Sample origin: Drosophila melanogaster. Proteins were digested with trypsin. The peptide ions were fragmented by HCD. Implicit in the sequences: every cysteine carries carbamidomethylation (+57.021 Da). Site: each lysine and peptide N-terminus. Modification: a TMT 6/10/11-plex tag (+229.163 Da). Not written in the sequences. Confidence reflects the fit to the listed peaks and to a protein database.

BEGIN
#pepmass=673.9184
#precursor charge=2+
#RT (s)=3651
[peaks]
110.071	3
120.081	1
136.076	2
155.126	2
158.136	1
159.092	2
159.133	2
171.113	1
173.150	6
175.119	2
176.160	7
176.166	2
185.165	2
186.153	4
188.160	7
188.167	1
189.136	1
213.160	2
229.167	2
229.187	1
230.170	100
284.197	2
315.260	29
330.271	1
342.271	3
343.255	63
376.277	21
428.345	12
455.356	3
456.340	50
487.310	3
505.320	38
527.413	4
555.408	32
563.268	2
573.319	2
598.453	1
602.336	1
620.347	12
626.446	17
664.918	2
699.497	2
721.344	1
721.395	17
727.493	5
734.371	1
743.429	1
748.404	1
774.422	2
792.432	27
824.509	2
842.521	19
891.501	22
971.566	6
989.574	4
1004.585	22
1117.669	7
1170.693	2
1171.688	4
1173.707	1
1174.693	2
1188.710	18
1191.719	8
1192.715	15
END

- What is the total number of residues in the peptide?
  8 residues.

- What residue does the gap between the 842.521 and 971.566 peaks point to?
  A residue mass of 129.043, that of glutamate (E), matches the observed gap of 129.045.

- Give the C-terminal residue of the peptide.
  K, that is, lysine.

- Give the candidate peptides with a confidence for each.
  * LIVATDEK (confidence 99%)

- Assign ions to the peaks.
  171.113 (VA internal), 185.165 (IV-28 internal), 213.160 (IV internal), 230.170 (intact tag), 284.197 (IVA internal), 315.260 (a1), 343.255 (b1), 376.277 (y1), 428.345 (a2), 456.340 (b2), 487.310 (y2-18), 505.320 (y2), 527.413 (a3), 555.408 (b3), 598.453 (a4), 602.336 (y3-18), 620.347 (y3), 626.446 (b4), 664.918 (prec-18(2+)), 699.497 (a5), 721.395 (y4), 727.493 (b5), 774.422 (y5-18), 792.432 (y5), 824.509 (b6-18), 842.521 (b6), 891.501 (y6), 971.566 (b7), 1004.585 (y7)

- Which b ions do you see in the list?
  b1, b2, b3, b4, b5, b6 and b7.

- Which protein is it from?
  L-2-hydroxyglutarate dehydrogenase, mitochondrial (L2HGDH, Q9VJ28), residues 131 to 138.

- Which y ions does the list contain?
  y1, y2, y3, y4, y5, y6 and y7.

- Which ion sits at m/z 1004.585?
  Peak at m/z 1004.585, assigned y7: the last 7 residues (IVATDEK), charge 1+.